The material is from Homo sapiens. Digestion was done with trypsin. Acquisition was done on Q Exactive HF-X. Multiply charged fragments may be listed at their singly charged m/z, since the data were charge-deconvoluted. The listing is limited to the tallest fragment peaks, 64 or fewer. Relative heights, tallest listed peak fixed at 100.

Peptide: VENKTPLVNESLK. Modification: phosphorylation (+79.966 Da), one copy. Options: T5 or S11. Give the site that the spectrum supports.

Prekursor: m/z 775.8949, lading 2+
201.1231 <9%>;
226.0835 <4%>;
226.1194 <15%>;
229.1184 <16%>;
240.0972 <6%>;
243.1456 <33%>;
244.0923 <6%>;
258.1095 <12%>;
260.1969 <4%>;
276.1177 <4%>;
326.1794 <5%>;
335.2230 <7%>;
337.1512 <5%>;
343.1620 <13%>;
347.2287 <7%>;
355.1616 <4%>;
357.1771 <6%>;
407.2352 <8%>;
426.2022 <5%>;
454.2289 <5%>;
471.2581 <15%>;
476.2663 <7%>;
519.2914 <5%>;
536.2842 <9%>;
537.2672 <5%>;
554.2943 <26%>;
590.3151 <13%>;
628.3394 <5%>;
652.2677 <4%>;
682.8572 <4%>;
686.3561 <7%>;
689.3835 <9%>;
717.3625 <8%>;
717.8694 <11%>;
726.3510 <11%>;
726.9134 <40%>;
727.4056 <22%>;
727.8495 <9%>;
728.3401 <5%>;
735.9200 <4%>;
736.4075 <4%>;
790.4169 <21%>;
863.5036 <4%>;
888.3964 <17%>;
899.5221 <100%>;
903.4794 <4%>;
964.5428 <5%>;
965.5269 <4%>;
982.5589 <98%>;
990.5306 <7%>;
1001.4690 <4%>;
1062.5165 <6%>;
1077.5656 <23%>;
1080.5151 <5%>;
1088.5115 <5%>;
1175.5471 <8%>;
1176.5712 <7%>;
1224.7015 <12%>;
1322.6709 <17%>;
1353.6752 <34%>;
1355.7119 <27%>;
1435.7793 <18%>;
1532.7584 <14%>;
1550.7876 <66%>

y5 at 590.3151, y6 at 689.3835 and y8 at 899.5221: consistent with T5, not with S11. The site turns out to be T5: VENKT[+79.9663]PLVNESLK.

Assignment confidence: 99%
Peak labels: y8 at 899.52, y9-98 at 982.56, precursor at 1550.79, precursor-98^2 at 726.91, internal NK at 243.15, b5-98 at 554.29, y11 at 1322.67, b2 at 229.12, b4 at 471.26, y5 at 590.32, b3 at 343.16, y11-98 at 1224.70, y12-18^2 13C at 717.87, y12^2 at 726.35, a2 at 201.12, y6 at 689.38, y12-18^2 at 717.36, y4 at 476.27, y3 at 347.23, internal EN at 244.09, y9-18 at 1062.52, b4-17 at 454.23, b6-98^2 at 326.18, b5 at 652.27, b8-98 at 863.50, y2 at 260.20, internal EN-18 at 226.08